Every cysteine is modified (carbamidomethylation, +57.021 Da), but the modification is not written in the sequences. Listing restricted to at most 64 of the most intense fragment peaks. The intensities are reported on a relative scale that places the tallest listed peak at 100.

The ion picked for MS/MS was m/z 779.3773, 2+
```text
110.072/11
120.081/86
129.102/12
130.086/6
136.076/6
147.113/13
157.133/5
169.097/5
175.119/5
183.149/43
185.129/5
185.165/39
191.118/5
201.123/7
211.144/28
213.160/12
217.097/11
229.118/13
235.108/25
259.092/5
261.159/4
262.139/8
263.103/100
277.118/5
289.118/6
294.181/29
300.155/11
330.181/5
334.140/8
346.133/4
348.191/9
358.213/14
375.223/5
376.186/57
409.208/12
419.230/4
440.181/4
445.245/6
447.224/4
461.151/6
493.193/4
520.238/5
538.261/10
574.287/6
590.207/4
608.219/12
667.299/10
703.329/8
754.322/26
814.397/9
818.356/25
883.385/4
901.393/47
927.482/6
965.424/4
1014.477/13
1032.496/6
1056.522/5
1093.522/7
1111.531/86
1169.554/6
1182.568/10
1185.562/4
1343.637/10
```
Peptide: FDLAPIFSEEDFK (confidence 0.99)
Mods: none
Chemical formula: C74H104N14O23
Monoisotopic mass: 1556.7399 Da
Precursor error: +0.1 ppm
Intensity explained: 76%
Backbone bonds with an ion: 10 of 12
Source protein: Glycylpeptide N-tetradecanoyltransferase (LOC118279516, A0A2H1WVX7)
Residues: 335-347
Observed mass: 1556.740 Da
Fragment assignments: 147.113 (y1+ +K); 294.181 (y2+ +F); 409.208 (y3+ +D); 667.299 (y5+ +EE); 754.322 (y6+ +S); 901.393 (y7+ +F); 1014.477 (y8+ +I); 1111.531 (y9+ +P); 1182.568 (y10+ +A); 263.103 (b2+ +FD); 376.186 (b3+ +L); 447.224 (b4+ +A); 129.102 (y1-H2O+); 130.086 (y1-NH3+); 520.238 (y4-H2O+); 883.385 (y7-H2O+); 1093.522 (y9-H2O+); 235.108 (a2+); 348.191 (a3+); 419.230 (a4+); 157.133 (LA-CO internal); 169.097 (AP internal); 183.149 (PI-CO internal); 185.129 (LA internal); 201.123 (DL-CO internal); 211.144 (PI internal); 229.118 (DL internal); 259.092 (EE internal); 261.159 (IF internal); 300.155 (DLA internal); 358.213 (PIF internal); 445.245 (PIFS internal); 461.151 (SEED internal); 493.193 (FSEE internal); 574.287 (PIFSE internal); 703.329 (PIFSEE internal); 120.081 (imm F)

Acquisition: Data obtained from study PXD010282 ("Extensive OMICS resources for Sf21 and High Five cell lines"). Species listed for the study: Spodoptera frugiperda and Trichoplusia ni. Sample conditions: strain: Sf21; material: cells; extract: tryptic peptides, high pH reversed-phase prefractionated; method: MaxQuant Andromeda peak list, HCD FTMS. Digestion enzyme: trypsin. Fragment m/z values are singly charged equivalents where a charge could be assigned, and as recorded otherwise.